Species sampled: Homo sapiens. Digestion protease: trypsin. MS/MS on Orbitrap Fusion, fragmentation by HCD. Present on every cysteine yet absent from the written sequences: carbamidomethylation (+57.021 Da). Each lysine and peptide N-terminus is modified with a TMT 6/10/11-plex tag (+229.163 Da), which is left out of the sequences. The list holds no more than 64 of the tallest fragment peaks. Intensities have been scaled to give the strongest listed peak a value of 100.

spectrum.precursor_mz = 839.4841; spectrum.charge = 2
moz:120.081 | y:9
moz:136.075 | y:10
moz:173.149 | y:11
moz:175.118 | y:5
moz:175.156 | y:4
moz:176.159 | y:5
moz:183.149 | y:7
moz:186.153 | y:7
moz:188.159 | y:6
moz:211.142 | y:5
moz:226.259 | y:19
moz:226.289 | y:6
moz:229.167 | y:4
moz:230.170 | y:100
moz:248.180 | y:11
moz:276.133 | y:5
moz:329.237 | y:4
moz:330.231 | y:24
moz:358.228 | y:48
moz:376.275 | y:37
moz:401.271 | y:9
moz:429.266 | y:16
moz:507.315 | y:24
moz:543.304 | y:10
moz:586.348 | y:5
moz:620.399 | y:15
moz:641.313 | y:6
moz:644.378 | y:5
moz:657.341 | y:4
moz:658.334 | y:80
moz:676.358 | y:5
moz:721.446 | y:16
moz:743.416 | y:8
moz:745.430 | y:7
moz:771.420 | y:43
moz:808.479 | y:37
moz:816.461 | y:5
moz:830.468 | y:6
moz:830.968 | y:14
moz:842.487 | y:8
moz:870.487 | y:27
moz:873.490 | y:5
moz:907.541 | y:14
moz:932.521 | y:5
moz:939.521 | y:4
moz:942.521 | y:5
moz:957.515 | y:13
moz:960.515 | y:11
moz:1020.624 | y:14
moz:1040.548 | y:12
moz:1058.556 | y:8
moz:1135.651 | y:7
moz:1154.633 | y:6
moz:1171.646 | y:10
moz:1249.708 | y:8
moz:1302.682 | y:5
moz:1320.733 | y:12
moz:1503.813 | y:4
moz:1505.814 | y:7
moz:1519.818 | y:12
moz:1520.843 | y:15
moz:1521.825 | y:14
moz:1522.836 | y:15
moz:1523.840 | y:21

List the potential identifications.
QANDLVSTLMK (secure)

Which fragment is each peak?
  376.275 y1+ +K
  507.315 y2+ +M
  620.399 y3+ +L
  721.446 y4+ +T
  808.479 y5+ +S
  907.541 y6+ +V
  1020.624 y7+ +L
  1135.651 y8+ +D
  1249.708 y9+ +N
  1320.733 y10+ +A
  358.228 b1+ +Q
  429.266 b2+ +A
  543.304 b3+ +N
  658.334 b4+ +D
  771.420 b5+ +L
  870.487 b6+ +V
  957.515 b7+ +S
  1058.556 b8+ +T
  1171.646 b9+ +L
  1302.682 b10+ +M
  641.313 b4-NH3+
  939.521 b7-H2O+
  1040.548 b8-H2O+
  1154.633 b9-NH3+
  330.231 a1+
  401.271 a2+
  842.487 a6+
  830.468 precursor-H2O++
  830.968 precursor-NH3++
  230.170 tag ion